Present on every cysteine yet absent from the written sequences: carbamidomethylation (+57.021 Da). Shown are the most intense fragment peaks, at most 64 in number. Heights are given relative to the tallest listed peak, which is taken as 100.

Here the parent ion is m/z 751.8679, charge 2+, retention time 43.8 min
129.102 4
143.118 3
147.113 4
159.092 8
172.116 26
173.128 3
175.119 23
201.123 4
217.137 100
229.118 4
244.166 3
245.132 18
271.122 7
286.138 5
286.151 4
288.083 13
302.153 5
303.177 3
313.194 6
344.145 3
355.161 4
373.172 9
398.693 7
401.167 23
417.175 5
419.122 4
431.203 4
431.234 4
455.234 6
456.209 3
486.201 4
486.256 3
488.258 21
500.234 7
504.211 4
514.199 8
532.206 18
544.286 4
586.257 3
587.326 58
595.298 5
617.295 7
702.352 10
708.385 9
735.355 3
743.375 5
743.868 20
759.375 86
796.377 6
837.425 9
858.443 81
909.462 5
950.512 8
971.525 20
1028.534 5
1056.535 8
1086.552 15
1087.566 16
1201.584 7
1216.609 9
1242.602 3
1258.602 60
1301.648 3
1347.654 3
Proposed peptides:
1. MIGDDIVGDVGGAQR: 0.99
Modifications: none
Formula: C61H103N19O23S
Theoretical neutral mass: 1501.7195 Da
Protein match: Phospholysine phosphohistidine inorganic pyrophosphate phosphatase (LHPP, Q9H008)
Protein's organism: Homo sapiens
Neutral mass: 1501.721 Da
Labelled peaks:
ion	m/z
y1	175.119
y2	303.177
y4	431.234
y5	488.258
y6	587.326
y7	702.352
y8	759.375
y9	858.443
y10	971.525
y11	1086.552
y12	1201.584
y13	1258.602
b2	245.132
b3	302.153
b5	532.206
y2-NH3	286.151
b5-H2O	514.199
a2	217.137
a5	504.211
internal DI-CO	201.123
internal DI	229.118
internal IGD	286.138
internal GDD	288.083
internal DDI	344.145
internal IGDD	401.167

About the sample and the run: Material from Homo sapiens was analysed. Recorded for this sample: clinical group: histologically normal; time: adult; material: monocytes; extract: basic reversed-phase peptide fractionation; method: basic reversed-phase fractionation, LTQ Orbitrap Elite; fraction: 02. Fragmentation used: HCD.